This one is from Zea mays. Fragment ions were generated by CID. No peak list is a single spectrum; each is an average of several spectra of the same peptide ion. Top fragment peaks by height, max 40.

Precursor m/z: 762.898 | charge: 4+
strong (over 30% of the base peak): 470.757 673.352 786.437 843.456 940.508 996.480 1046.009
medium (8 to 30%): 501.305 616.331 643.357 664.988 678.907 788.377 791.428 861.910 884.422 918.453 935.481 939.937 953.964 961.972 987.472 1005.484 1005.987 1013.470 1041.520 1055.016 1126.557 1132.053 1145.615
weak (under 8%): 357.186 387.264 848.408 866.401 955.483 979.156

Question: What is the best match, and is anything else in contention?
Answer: {"IGWINYHELPGTGHFLSSVPGLGDNVLR": "99%"}

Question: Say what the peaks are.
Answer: b3+ at 357.19; y3+ at 387.26; y9++ at 470.76; y4+ at 501.31; y5+ at 616.33; y6+ at 673.35; y7+ at 786.44; b14++ at 788.38; y8+ at 843.46; b15++ at 861.91; b7+ at 884.42; b16++ at 918.45; y9+ at 940.51; b17++ at 961.97; y27+++ at 979.16; b18++ at 1005.48; b18++ isotope at 1005.99; b8+ at 1013.47; b19-H2O++ at 1046.01; b19++ at 1055.02; b9+ at 1126.56; b21++ at 1132.05

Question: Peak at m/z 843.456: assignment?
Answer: The ion y8+ gives the peak at m/z 843.456; it corresponds to the last 8 residues (GLGDNVLR), charge 1+.